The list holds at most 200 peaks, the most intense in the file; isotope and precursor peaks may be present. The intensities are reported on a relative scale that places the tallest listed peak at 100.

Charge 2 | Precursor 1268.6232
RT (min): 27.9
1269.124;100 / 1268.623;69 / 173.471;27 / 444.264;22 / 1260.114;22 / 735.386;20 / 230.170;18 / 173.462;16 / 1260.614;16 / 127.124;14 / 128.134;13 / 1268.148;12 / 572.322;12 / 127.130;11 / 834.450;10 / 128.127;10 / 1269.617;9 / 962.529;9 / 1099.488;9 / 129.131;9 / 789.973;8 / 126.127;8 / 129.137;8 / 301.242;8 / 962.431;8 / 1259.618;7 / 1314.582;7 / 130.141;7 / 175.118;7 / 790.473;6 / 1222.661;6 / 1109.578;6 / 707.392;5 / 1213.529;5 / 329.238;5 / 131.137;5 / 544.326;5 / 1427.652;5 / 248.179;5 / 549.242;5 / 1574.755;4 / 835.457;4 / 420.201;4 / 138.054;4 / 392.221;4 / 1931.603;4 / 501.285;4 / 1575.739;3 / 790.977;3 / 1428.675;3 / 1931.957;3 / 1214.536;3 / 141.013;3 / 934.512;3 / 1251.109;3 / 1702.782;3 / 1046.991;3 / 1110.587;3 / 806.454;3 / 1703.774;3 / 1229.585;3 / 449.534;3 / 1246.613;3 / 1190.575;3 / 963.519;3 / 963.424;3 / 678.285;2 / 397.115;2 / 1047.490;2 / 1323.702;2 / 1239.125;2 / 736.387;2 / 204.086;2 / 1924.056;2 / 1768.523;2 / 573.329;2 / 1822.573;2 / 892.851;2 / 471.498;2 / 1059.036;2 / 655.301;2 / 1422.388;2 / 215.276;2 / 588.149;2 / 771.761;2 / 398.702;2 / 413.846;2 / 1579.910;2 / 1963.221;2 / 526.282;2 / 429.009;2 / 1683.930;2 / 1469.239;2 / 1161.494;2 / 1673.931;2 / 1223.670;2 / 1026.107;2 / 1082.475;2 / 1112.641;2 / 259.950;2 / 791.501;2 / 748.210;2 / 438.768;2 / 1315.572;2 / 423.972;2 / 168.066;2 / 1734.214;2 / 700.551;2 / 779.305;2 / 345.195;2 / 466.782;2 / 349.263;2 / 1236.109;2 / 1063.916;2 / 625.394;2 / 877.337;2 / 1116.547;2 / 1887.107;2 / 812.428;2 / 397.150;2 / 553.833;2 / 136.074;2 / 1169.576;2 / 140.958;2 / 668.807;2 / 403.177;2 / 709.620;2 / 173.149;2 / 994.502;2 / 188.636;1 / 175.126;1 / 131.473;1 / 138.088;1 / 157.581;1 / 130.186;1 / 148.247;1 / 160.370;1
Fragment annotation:
175.12: y1
420.20: y3
549.24: y4
678.29: y5
962.43: y8
1099.49: y9
1213.53: y10
1314.58: y11
1427.65: y12
1702.78: y14
1046.99: y18++
329.24: b1
444.26: b2
501.29: b3
572.32: b4
735.39: b5
834.45: b6
1109.58: b8
1222.66: b9
1323.70: b10
994.50: b16++
403.18: y3-NH3
301.24: a1
544.33: a4
707.39: a5
806.45: a6
1259.62: p-H2O++
1260.11: p-NH3++
1268.62: p++
136.07: immonium Y
230.17: intact tag
126.13: reporter ion
127.12: reporter ion
127.13: reporter ion
128.13: reporter ion
128.13: reporter ion
129.13: reporter ion
129.14: reporter ion
130.14: reporter ion
131.14: reporter ion
573.33: b4 iso1
736.39: b5 iso1
835.46: b6 iso1
1047.49: y18++ iso1
1110.59: b8 iso1
1214.54: y10 iso1
1223.67: b9 iso1
1260.61: p-NH3++ iso1
1269.12: p++ iso1
1269.62: p++ iso2
1703.77: y14 iso1
Putative IDs:
1) (tmt)-VDGAYVQFLTNHGNLEENMR (99%)
Molecular formula: C107[13C]4H171N30[15N]O35S; Monoisotopic mass: 2535.2379 Da; Share of listed intensity explained: 68%; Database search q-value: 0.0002; Observed mass: 2535.232 Da

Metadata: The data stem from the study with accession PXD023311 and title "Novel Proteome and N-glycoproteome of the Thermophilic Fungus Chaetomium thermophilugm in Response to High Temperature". Species sampled: Thermochaetoides thermophila. Protease: trypsin. Which instrument and fragmentation? Q Exactive Plus and HCD.